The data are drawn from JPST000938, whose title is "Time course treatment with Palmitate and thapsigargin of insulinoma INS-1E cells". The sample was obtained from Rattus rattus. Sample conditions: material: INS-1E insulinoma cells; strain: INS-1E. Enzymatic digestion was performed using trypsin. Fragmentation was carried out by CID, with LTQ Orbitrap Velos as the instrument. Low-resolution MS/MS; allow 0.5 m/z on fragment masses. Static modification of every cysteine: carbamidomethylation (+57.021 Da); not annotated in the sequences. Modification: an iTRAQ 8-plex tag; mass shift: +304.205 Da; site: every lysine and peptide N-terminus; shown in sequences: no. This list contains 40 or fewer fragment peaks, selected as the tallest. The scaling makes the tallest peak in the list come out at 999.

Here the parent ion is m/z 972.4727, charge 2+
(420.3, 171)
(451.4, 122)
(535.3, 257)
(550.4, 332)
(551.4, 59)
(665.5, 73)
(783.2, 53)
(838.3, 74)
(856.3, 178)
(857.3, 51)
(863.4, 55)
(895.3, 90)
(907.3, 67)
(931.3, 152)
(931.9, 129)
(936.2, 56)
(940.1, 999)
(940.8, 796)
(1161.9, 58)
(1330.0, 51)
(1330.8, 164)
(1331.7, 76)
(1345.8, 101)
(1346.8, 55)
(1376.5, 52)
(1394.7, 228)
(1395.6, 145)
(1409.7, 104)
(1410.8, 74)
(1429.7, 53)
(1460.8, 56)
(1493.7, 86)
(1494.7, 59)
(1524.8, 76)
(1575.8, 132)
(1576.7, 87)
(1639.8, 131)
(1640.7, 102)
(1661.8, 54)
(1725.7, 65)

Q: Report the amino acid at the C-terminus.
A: Residue: lysine (K).

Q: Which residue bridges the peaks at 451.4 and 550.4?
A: Measured gap 99.0 versus residue mass 99.1: a match to valine (V).

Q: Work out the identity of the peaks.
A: 451.4 = y1 +K, 550.4 = y2 +V, 665.5 = y3 +D, 1409.7 = y9, 1524.8 = y10 +D, 420.3 = b1 +D, 535.3 = b2 +D, 1394.7 = b9, 1493.7 = b10 +V, 1376.5 = b9-H2O, 551.4 = y2 M+1, 1395.6 = b9 M+1, 1410.8 = y9 M+1, 1494.7 = b10 M+1

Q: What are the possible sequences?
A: DDTM(ox)HETEDVK - 0.99